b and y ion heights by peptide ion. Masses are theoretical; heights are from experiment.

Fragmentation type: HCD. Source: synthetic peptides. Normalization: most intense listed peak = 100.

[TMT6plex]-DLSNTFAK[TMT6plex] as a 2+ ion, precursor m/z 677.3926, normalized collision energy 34
345.197	100	b1
376.276	66	y1
447.313	54	y2
458.281	46	b2
545.313	37	b3
594.381	45	y3
659.356	37	b4
695.429	34	y4
760.404	41	b5
809.472	28	y5
896.504	60	y6
907.472	39	b6
978.509	38	b7
1009.588	46	y7

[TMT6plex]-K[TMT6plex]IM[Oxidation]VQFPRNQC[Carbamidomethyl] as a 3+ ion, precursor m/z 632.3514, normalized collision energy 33
179.048	100	y1
294.218	73	b1²⁺
350.760	68	b2²⁺
424.277	48	b3²⁺
473.812	14	b4²⁺
537.841	59	b5²⁺
587.428	14	b1
674.304	73	y5
794.974	10	b9²⁺
821.372	38	y6
949.431	35	y7
1048.499	24	y8
1195.535	8	y9

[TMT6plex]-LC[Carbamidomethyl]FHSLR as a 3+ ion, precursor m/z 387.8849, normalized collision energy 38
175.119	69	y1
256.651	19	y4²⁺
288.203	16	y2
330.185	1	y5²⁺
343.254	76	b1
375.235	100	y3
394.210	3	b4²⁺
410.200	4	y6²⁺
437.726	3	b5²⁺
503.285	99	b2
512.294	38	y4
650.353	16	b3
659.362	8	y5
819.393	9	y6

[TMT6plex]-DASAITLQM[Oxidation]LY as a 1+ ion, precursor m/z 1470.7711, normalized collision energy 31
182.081	1	y1
295.165	3	y2
345.197	17	b1
416.234	17	b2
442.201	3	y3
503.266	31	b3
570.259	2	y4
574.303	91	b4
687.387	100	b5
788.435	83	b6
901.519	42	b7
1029.578	50	b8
1176.613	8	b9
1289.697	2	b10

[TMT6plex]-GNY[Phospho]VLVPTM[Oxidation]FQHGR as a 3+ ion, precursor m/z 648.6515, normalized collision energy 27
175.119	1	y1
232.140	4	y2
369.199	4	y3
396.185	3	y6²⁺
446.708	2	y7²⁺
495.235	100	y8²⁺
497.258	2	y4
544.769	11	y9²⁺
644.264	6	b3
743.333	27	b4
791.362	2	y6
856.417	41	b5
892.409	3	y7
955.485	41	b6
989.462	36	y8
1088.531	2	y9

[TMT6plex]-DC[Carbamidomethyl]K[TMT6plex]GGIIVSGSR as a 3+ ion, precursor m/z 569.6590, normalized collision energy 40
175.119	58	y1
262.151	4	y2
319.172	7	y3
345.197	37	b1
406.204	21	y4
431.746	7	b3²⁺
460.257	6	b4²⁺
488.768	60	b5²⁺
505.273	19	y5
545.310	100	b6²⁺
601.852	70	b7²⁺
618.357	17	y6
651.386	25	b8²⁺
681.890	37	y11²⁺
694.902	10	b9²⁺
723.413	6	b10²⁺
788.462	7	y8
845.484	20	y9
976.529	2	b5
1089.613	3	b6

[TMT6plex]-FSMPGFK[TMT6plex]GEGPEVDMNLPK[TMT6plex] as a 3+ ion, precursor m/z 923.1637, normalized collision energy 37
376.276	16	y1
377.239	17	b1
464.271	27	b2
473.328	100	y2
586.413	11	y3
595.311	26	b3
627.359	9	b7²⁺
655.870	4	b8²⁺
700.456	8	y4
720.391	18	b9²⁺
748.902	12	b10²⁺
749.385	5	b5
831.496	15	y5
861.950	12	b12²⁺
896.454	4	b6
911.484	5	b13²⁺
936.519	3	y13²⁺
946.523	7	y6
968.998	21	b14²⁺
1010.053	2	y14²⁺
1034.518	3	b15²⁺
1038.564	2	y15²⁺
1045.591	3	y7
1087.090	8	y16²⁺
1091.539	11	b16²⁺
1148.081	4	b17²⁺
1196.126	2	y18²⁺
1196.608	2	b18²⁺
1253.712	2	b7
1271.687	2	y9
1328.708	3	y10

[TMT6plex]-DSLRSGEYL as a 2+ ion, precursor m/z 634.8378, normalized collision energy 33
132.102	13	y1
295.165	39	y2
345.197	40	b1
351.211	24	b4²⁺
394.727	11	b5²⁺
423.238	6	b6²⁺
432.229	11	b2
487.759	100	b7²⁺
545.313	11	b3
569.291	51	b8²⁺
701.414	2	b4
724.362	3	y6
837.446	4	y7
924.479	37	y8
974.510	7	b7

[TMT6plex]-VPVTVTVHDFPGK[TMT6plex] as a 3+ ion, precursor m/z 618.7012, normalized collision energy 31
265.679	3	y3²⁺
329.239	25	b1
376.276	15	y1
433.297	10	y2
465.256	30	y6²⁺
514.790	3	y7²⁺
525.360	7	b3
530.350	100	y3
531.829	15	b8²⁺
565.314	2	y8²⁺
589.343	82	b9²⁺
614.848	1	y9²⁺
626.407	13	b4
662.877	17	b10²⁺
665.372	1	y10²⁺
677.418	44	y4
711.403	2	b11²⁺
725.476	10	b5
763.432	9	y12²⁺
792.445	28	y5
826.524	20	b6
925.592	17	b7
929.504	11	y6
1028.573	1	y7